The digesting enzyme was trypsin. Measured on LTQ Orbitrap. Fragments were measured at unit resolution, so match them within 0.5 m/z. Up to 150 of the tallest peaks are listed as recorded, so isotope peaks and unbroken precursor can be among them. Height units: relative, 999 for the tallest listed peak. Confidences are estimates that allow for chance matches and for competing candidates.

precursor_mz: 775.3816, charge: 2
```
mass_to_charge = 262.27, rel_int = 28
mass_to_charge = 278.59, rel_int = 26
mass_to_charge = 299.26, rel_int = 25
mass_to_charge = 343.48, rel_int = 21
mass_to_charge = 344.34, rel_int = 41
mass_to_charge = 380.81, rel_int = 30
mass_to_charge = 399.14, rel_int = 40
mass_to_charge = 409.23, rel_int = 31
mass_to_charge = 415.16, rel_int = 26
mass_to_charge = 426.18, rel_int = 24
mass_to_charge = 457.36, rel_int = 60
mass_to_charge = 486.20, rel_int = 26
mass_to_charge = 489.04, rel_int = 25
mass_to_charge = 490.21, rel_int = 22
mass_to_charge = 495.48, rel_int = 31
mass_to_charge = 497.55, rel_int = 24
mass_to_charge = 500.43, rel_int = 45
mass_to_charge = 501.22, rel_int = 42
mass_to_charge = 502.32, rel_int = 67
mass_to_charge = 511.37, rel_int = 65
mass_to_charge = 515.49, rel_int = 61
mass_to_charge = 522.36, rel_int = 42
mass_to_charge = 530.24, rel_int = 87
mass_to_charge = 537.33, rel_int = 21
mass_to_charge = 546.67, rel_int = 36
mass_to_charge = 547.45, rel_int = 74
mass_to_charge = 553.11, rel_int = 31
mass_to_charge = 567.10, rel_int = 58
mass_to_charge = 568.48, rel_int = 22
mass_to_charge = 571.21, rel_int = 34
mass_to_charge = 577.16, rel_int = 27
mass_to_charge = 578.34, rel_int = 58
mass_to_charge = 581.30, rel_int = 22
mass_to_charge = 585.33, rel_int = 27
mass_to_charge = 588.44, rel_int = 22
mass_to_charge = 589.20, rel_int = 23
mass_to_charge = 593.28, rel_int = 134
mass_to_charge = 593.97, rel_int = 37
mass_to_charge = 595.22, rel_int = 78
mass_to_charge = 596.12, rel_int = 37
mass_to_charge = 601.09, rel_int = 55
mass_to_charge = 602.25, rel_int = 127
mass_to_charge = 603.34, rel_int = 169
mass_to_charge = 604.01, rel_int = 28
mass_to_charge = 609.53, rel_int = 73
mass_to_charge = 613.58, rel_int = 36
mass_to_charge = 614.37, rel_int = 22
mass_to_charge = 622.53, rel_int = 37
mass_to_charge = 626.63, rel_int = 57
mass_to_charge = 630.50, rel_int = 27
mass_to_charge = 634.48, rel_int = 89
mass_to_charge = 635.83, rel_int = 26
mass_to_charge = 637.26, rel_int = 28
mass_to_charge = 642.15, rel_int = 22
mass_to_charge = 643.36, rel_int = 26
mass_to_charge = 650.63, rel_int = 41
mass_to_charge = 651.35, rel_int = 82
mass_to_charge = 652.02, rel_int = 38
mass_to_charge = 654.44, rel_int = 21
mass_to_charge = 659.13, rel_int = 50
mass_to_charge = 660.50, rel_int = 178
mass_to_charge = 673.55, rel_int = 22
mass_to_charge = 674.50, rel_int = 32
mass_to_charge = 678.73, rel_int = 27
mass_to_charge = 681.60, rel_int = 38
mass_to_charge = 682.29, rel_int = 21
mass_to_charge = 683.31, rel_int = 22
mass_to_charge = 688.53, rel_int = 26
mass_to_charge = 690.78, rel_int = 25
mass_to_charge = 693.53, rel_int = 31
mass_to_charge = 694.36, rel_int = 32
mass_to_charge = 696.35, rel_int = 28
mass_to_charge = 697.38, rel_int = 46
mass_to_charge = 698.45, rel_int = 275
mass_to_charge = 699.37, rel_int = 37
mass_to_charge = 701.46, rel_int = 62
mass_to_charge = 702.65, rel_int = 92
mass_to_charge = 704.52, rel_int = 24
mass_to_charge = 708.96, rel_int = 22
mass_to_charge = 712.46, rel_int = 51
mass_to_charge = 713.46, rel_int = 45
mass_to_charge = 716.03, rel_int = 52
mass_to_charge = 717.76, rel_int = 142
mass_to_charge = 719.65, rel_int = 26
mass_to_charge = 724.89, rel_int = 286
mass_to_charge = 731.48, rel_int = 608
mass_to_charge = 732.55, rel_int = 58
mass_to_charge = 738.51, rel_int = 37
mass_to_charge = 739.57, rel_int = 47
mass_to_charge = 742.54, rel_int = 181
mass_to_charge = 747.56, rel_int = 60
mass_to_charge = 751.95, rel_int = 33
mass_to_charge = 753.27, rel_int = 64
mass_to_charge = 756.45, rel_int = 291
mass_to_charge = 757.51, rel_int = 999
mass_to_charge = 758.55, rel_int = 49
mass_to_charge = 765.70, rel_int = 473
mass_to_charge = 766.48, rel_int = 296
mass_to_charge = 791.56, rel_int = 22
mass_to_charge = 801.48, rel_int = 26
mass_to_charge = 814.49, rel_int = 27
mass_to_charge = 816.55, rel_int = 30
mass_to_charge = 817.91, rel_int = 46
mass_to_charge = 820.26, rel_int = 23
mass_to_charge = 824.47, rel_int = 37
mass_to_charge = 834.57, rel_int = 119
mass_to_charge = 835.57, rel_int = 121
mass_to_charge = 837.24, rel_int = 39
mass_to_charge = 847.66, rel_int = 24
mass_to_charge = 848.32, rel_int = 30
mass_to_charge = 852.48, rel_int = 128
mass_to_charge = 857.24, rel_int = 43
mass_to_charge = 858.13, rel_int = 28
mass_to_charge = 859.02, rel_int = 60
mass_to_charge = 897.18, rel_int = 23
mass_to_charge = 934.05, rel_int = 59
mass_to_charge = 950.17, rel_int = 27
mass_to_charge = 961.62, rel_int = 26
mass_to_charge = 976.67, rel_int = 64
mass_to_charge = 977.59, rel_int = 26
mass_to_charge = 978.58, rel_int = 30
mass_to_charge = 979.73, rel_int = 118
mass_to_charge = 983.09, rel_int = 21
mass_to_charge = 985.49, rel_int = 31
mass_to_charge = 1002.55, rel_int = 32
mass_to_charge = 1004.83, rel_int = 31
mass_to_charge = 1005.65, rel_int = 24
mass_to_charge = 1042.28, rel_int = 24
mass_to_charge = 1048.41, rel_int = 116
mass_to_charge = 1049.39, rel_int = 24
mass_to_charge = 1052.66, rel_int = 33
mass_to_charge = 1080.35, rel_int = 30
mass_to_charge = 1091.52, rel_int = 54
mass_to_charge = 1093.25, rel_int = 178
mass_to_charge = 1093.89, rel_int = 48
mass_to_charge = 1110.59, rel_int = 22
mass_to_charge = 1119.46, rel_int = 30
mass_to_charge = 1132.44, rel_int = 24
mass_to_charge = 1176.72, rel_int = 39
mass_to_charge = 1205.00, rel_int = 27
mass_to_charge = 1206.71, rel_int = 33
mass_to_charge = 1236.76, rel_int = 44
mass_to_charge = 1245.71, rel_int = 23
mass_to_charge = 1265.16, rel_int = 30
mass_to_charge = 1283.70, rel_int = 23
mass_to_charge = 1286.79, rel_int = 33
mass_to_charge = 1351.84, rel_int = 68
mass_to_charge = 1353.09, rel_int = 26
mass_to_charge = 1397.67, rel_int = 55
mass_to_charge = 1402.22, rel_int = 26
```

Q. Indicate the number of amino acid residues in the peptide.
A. Residue count: 14.

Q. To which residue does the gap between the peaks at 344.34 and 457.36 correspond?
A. Here the gap is 113.02, a match for leucine or isoleucine (L/I) with its residue mass of 113.08.

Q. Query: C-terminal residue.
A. The residue is lysine (K).

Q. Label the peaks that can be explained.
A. 502.32 -> y4, 698.45 -> y6, 835.57 -> y7, 979.73 -> y9, 1206.71 -> y11, 660.50 -> y12^2, 717.76 -> y13^2, 344.34 -> b3, 457.36 -> b4, 852.48 -> b8, 1048.41 -> b10, 1397.67 -> b13, 697.38 -> b7-H2O, 834.57 -> b8-H2O, 699.37 -> y6 iso1, 1049.39 -> b10 iso1

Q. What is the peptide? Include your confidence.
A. DDILNGSHPVSFDK[+6.0201], 0.99